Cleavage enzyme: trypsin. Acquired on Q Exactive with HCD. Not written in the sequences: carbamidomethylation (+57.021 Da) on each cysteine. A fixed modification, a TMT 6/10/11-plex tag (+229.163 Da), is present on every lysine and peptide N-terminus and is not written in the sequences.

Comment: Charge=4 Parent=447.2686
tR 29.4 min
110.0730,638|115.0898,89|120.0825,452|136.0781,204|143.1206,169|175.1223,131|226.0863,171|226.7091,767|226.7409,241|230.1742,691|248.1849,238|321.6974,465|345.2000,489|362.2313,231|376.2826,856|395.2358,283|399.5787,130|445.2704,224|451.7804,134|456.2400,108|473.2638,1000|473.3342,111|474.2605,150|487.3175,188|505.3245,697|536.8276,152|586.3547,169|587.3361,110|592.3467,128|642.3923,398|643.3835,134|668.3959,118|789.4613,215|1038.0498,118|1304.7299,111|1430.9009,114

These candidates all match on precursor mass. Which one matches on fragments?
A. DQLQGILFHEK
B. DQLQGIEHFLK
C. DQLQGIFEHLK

Answer A: DQLQGILFHEK.

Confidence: 99%
Assigned peaks:
473.2638: b2
376.2826: y1
505.3245: y2
230.1742: cleaved tag
110.0730: immonium H
345.2000: b1
321.6974: y3++
120.0825: immonium F
642.3923: y3
395.2358: y4++
445.2704: a2
789.4613: y4
487.3175: y2-H2O
586.3547: b3
536.8276: y7++
474.2605: b2 isotope
451.7804: y5++
592.3467: y8-NH3++
456.2400: b2-NH3